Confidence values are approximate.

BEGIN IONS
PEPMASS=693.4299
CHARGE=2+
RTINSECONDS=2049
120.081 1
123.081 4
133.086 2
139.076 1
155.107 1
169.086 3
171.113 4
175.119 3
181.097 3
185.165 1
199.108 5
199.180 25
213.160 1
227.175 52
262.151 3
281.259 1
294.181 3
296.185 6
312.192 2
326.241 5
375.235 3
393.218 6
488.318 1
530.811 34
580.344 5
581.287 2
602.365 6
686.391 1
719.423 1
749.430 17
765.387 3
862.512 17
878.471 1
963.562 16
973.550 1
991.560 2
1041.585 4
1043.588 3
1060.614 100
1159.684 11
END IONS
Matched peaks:
y1	175.119
y2	262.151
y3	375.235
y4	488.318
y5	602.365
y6	749.430
y7	862.512
y8	963.562
y9	1060.614
y9(2+)	530.811
y10	1159.684
y10(2+)	580.344
b2	227.175
b3	326.241
y9-17	1043.588
a2	199.180
internal PT-28	171.113
internal PT-18	181.097
internal LV-28	185.165
internal PT	199.108
internal LV	213.160
internal PTL-18	294.181
internal PTL	312.192
internal PTLFNL	686.391
immonium F	120.081
ID: ILVPTLFNLLSR
Est. probability: 99%
Mods: none; Molecular formula: C66H112N16O16; Theoretical neutral mass: 1384.8442 Da; Error: +0.7 ppm; Backbone bonds with an ion: 10 of 11; Species: Homo sapiens; Stretches of unproven order: none

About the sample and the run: The analysed material came from Homo sapiens. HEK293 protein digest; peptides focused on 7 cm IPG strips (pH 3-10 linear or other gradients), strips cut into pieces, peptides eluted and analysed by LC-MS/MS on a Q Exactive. Sample details: run type: fraction series; strain: HEK293; material: cells; fraction: 20. Peptides were fragmented with HCD.